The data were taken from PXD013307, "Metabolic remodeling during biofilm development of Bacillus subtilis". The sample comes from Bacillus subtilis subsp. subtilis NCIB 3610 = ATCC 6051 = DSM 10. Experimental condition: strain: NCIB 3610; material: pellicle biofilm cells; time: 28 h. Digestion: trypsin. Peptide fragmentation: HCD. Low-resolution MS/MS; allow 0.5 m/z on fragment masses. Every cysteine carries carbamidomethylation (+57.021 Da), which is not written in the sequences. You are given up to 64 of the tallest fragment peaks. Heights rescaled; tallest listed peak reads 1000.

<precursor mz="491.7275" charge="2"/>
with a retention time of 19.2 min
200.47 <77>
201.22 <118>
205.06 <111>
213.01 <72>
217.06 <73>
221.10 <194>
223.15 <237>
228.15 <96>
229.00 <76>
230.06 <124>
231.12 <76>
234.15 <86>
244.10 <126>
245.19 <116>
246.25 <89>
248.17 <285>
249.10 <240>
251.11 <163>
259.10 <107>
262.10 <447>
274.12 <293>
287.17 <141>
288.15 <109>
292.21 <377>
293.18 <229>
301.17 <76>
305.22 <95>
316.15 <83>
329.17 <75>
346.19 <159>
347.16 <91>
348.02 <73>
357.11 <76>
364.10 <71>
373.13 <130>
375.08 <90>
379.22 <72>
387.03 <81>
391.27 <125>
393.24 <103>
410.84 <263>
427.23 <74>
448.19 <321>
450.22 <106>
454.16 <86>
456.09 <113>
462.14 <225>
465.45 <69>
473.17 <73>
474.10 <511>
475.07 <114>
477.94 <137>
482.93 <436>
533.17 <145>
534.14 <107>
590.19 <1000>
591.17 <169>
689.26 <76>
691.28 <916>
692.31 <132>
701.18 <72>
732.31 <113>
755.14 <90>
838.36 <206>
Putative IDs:
  GSFTGAAEDK	99%
Modified residues: none
Elemental formula: C41H63N11O17
Bond coverage: 7 of 9
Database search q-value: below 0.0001
Protein's organism: Bacillus subtilis
Neutral mass: 981.440 Da
Fragment matches: 590.19 is y6 | 691.28 is y7 | 262.10 is y2 | 482.93 is parent-H2O(2+) | 292.21 is b3 | 274.12 is b3-H2O | 462.14 is y4 | 838.36 is y8 | 591.17 is y6+i | 346.19 is y7(2+) | 533.17 is y5 | 692.31 is y7+i | 373.13 is y3-H2O | 244.10 is y2-H2O | 391.27 is y3 | 450.22 is b5 | 393.24 is b4 | 375.08 is b4-H2O